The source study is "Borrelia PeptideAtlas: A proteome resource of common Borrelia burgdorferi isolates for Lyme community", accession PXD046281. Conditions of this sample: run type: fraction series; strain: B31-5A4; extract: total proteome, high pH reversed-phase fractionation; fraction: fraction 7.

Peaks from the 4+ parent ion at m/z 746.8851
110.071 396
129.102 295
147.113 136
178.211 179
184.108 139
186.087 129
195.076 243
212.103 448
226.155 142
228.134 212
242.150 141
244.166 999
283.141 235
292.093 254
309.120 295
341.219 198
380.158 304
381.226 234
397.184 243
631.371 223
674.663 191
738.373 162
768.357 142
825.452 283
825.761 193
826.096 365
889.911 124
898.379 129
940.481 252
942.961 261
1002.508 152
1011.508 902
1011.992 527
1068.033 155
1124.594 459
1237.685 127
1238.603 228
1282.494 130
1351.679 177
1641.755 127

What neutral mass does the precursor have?
A neutral mass of 2983.511 Da follows from (m/z − 1.00728) × 4.

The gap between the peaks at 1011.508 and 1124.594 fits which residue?
The interval measures 113.086 and matches leucine or isoleucine (L/I), residue mass 113.084.

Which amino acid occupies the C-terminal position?
K = lysine.

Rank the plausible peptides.
#1 NPNAIGAVLIHGDVSC[+57.0215]EIIADGHHIHPK (prob. 99%)

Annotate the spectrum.
y(2) = 244.166; y(9) = 1011.508; y(10) = 1124.594; b(2) = 212.103; imm H = 110.071; y(23) 3+ isotope = 826.096; b(4)-NH3 = 380.158; y(1)-H2O = 129.102; b(3)-NH3 = 309.120; y(7) = 825.452; y(17) 2+ = 942.961; y(8) = 940.481; b(4) = 397.184; b(2)-NH3 = 195.076; internal PNA = 283.141; y(3) = 381.226; y(5) = 631.371; internal GAV = 228.134; internal IGAV = 341.219; y(23) 3+ = 825.761; y(18) 3+ = 674.663; y(19) 2+ = 1068.033; y(2)-H2O = 226.155; internal AIG = 242.150; a(2) = 184.108; y(1) = 147.113; internal NA = 186.087; y(11) = 1237.685

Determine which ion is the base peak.
That peak, m/z 244.166, is y(2): the last 2 residues (PK), charge 1+.